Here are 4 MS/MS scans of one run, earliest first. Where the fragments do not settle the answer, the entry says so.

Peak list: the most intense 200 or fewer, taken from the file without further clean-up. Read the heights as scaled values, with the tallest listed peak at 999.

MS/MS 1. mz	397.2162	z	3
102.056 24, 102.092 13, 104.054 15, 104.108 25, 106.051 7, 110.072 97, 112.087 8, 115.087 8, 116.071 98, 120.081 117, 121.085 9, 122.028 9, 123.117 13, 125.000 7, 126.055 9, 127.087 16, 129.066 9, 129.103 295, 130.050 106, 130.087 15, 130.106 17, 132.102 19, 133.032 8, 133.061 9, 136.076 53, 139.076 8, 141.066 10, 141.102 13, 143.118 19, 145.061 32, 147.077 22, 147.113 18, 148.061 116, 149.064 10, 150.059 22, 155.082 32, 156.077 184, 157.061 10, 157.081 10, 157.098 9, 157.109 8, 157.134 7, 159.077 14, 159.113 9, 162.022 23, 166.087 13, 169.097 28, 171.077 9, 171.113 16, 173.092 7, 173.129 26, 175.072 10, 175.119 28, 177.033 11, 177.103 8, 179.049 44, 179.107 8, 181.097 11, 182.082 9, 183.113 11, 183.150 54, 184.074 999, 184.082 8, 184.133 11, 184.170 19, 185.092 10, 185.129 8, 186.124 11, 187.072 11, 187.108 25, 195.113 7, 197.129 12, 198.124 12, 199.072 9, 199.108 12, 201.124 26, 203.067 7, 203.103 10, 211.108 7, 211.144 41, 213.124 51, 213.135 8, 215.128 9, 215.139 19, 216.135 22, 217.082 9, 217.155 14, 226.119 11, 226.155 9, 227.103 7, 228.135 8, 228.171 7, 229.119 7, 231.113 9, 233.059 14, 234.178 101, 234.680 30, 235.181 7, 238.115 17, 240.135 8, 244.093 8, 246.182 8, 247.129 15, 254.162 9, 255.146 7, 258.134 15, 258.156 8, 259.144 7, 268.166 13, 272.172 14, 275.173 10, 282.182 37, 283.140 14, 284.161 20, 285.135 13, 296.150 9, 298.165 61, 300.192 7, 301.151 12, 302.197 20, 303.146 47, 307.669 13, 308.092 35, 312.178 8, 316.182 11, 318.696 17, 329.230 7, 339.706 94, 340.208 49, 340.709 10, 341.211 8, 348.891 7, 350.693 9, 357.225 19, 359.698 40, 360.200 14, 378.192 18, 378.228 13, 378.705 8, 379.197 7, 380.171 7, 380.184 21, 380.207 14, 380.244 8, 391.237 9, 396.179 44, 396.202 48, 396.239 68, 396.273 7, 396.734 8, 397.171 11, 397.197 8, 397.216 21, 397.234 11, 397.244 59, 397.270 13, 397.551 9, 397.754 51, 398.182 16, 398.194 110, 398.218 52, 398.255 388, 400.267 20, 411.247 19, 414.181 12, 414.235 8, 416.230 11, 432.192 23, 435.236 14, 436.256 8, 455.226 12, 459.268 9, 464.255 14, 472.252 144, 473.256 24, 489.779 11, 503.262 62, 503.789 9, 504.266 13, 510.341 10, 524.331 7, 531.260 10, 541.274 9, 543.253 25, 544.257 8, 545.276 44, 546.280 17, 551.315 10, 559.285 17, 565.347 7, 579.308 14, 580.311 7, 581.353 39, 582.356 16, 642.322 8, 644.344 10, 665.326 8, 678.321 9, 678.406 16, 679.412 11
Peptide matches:
1. RTVDSKSLFH, probability 0.99
Chemical formula: C52H84N16O16 | Bonds covered: 8 of 9 | Residues the ladder does not order: R1-T2
Annotated peaks:
ion	m/z
imm(H)	110.072
imm(R-NH3)	112.087
imm(F)	120.081
imm(F) isotope	121.085
y1	156.077
y1 isotope	157.081
b2	258.156
y2-H2O	285.135
y2	303.146
y5-NH3 2+	307.669
y5 2+	316.182
a3	329.230
y6-H2O 2+	350.693
b3	357.225
y6 2+	359.698
y6 2+ isotope	360.200
b7-H2O 2+	378.705
precursor 3+	397.216
y3-H2O	398.218
y3	416.230
b4-NH3	455.226
b4	472.252
b4 isotope	473.256
y4	503.262
y4 isotope	504.266
b5-H2O	541.274
b5	559.285

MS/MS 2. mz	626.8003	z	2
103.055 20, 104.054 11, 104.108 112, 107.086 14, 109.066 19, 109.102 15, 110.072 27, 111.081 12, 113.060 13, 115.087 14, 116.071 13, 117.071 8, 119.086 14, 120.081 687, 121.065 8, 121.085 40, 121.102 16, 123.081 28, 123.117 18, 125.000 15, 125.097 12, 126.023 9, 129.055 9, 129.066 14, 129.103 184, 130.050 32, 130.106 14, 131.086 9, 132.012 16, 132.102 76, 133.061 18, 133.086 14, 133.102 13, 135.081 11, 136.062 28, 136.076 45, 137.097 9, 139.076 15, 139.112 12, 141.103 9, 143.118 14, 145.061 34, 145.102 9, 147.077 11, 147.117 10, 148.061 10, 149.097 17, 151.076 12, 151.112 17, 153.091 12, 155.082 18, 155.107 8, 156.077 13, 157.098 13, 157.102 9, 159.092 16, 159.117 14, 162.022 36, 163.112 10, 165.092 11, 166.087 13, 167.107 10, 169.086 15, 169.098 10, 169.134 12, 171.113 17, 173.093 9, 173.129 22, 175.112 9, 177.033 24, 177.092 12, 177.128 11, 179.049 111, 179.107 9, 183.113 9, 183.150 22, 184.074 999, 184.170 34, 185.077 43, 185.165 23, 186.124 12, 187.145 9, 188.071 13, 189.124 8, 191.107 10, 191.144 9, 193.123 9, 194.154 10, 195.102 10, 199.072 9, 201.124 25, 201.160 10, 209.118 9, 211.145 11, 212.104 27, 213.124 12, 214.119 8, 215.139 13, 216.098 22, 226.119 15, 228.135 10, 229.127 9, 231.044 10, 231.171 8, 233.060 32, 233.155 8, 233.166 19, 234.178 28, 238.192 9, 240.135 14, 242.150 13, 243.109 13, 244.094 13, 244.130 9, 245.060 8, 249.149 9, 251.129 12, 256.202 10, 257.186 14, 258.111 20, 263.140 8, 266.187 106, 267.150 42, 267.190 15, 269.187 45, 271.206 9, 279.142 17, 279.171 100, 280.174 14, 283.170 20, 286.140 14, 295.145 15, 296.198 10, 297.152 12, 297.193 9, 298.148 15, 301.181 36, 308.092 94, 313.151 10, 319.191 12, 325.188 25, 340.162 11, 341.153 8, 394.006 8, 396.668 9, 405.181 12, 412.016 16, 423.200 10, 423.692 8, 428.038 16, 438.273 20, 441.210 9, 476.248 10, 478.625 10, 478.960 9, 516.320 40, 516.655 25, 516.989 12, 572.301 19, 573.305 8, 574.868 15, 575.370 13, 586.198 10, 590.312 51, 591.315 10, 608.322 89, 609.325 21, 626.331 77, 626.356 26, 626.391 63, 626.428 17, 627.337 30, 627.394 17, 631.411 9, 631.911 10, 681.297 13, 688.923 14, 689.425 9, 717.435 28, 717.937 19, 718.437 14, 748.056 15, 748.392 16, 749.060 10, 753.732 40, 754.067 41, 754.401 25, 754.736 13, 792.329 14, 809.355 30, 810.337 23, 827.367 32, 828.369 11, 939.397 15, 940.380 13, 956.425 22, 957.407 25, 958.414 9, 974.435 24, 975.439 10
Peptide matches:
1. AGPNTNGSQFFI, probability 0.75
2. none of these, probability 0.25
Annotated peaks:
ion	m/z
imm(F)	120.081
imm(F) isotope	121.085
b2	129.066
y1	132.102
b3	226.119
y2	279.171
y2 isotope	280.174
int PNT	313.151
b4	340.162
b5-H2O	423.200
b5	441.210
b8-H2O	681.297
b9-H2O	809.355
b9-NH3	810.337
b9	827.367
b9 isotope	828.369
b10-H2O	956.425
b10-NH3	957.407
b10-NH3 isotope	958.414
b10	974.435
b10 isotope	975.439

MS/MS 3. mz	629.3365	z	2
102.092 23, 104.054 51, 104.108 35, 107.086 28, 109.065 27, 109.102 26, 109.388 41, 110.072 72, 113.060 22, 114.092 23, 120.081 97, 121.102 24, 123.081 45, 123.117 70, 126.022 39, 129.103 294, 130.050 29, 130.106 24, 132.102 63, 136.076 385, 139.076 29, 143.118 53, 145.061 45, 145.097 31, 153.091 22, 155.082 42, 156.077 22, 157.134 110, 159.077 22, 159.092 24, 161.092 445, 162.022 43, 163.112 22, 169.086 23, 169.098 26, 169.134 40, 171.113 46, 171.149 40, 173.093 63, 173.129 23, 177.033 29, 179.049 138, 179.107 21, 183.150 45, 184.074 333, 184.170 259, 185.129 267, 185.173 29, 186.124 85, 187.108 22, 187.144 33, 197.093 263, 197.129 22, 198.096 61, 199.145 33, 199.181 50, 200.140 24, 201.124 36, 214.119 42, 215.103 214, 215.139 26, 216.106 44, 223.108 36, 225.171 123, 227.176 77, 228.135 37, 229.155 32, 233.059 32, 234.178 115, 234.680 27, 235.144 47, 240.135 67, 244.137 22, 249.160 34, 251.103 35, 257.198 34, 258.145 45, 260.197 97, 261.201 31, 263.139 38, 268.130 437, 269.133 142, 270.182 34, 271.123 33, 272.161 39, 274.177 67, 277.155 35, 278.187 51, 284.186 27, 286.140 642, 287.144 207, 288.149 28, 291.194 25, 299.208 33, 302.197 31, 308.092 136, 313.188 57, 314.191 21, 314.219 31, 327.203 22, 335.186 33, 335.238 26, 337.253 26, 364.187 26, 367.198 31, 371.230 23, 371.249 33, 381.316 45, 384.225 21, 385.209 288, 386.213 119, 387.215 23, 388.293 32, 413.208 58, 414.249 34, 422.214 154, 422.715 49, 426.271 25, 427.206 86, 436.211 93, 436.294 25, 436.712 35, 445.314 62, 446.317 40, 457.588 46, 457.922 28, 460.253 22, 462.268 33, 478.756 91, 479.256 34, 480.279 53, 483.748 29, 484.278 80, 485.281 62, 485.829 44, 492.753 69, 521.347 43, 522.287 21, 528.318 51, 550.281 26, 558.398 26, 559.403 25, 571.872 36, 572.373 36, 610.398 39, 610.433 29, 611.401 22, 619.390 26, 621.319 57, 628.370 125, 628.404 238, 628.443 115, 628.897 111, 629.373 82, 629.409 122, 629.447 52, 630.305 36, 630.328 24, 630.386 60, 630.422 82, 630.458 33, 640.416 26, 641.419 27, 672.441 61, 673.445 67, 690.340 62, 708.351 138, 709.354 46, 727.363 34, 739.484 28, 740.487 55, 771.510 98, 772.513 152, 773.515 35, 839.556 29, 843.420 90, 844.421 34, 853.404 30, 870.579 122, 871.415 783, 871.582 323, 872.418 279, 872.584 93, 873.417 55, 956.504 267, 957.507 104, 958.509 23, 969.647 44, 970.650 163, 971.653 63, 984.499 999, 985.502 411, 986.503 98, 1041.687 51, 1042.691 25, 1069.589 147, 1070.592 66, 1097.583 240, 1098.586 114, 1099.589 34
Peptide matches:
1. MRYVASYLLAA, probability 0.90
Chemical formula: C58H92N14O15S | Bonds covered: 6 of 10 | Residues the ladder does not order: M1-V4
Annotated peaks:
ion	m/z
imm(M)	104.054
imm(Y)	136.076
y2	161.092
int VAS-H2O	240.135
int VAS	258.145
b2-NH3	271.123
y3	274.177
int SYL	364.187
b7-H2O 2+	427.206
b7 2+	436.211
b7 2+ isotope	436.712
b8-H2O 2+	483.748
b8 2+	492.753
a4	522.287
b4	550.281
b5	621.319
b6-H2O	690.340
b6	708.351
b6 isotope	709.354
a7	843.420
a7 isotope	844.421
b7-H2O	853.404
b7	871.415
b7 isotope	872.418
b7 2nd isotope	873.417
a8	956.504
a8 isotope	957.507
a8 2nd isotope	958.509
b8	984.499
b8 isotope	985.502
b8 2nd isotope	986.503
a9	1069.589
a9 isotope	1070.592
b9	1097.583
b9 isotope	1098.586
b9 2nd isotope	1099.589

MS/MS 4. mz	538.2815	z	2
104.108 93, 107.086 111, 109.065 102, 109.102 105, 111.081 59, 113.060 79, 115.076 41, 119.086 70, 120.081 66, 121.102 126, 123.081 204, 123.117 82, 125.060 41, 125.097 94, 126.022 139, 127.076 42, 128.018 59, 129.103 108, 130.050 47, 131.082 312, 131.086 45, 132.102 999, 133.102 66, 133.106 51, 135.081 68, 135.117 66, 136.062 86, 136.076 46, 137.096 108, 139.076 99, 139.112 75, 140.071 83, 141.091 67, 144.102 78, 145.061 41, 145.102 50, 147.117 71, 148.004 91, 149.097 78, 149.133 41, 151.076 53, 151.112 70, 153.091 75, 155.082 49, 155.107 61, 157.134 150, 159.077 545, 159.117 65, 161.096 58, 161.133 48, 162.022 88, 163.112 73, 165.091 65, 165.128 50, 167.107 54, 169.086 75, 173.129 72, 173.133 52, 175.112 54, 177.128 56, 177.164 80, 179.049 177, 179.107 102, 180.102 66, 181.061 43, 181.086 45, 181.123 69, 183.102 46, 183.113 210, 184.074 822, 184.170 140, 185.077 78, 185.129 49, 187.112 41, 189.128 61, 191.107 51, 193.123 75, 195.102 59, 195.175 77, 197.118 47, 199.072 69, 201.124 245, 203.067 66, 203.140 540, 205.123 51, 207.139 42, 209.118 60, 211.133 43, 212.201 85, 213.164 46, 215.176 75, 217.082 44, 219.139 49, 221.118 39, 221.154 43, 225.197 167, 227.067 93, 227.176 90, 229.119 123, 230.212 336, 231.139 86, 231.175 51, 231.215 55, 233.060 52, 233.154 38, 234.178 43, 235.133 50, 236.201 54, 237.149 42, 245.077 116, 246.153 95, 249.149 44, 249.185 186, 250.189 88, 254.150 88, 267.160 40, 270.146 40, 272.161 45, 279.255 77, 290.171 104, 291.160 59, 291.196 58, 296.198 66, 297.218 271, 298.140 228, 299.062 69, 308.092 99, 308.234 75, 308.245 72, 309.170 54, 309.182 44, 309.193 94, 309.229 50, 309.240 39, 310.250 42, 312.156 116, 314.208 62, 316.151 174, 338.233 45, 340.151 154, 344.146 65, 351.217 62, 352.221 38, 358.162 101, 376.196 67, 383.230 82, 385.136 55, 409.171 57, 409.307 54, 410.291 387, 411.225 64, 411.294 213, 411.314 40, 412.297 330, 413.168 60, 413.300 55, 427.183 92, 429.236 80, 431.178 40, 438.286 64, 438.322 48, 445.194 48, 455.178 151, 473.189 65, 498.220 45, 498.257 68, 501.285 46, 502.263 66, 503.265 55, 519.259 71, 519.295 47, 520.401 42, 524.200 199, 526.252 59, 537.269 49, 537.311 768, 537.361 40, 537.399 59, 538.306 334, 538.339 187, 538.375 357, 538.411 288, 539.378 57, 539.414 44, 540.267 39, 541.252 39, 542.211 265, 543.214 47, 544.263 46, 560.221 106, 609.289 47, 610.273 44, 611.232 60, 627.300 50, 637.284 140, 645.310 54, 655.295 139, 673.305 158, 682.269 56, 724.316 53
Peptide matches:
1. EDLDSLLSAL, probability 0.99
Chemical formula: C46H78N10O19 | Bonds covered: 8 of 9 | Residues the ladder does not order: E1-D2
Annotated peaks:
ion	m/z
y1	132.102
y1 isotope	133.106
y2-H2O	185.129
y2	203.140
a2	217.082
b2-H2O	227.067
b2	245.077
y3-H2O	272.161
y3	290.171
int SLL-H2O	296.198
int LDS-H2O	298.140
int SLL	314.208
int LDS	316.151
b3-H2O	340.151
int DLD	344.146
b3	358.162
int LDSL	429.236
int DLDS	431.178
a4	445.194
b4-H2O	455.178
b4	473.189
b5-H2O	542.211
b5-H2O isotope	543.214
b5	560.221
a6	645.310
b6-H2O	655.295
b6	673.305

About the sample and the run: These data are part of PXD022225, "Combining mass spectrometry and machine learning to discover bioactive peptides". The sample was sourced from Mus musculus. Heat-stabilized tissue extracted with 0.5% acetic acid or 6 M urea, 10 kDa MWCO filtration, C8 StageTips, no reduction/alkylation; nano-LC C18 160 min gradient on Q Exactive/QE HF, top6 HCD DDA. Digestion: none; peptides measured without protease treatment. The method of fragmentation was HCD.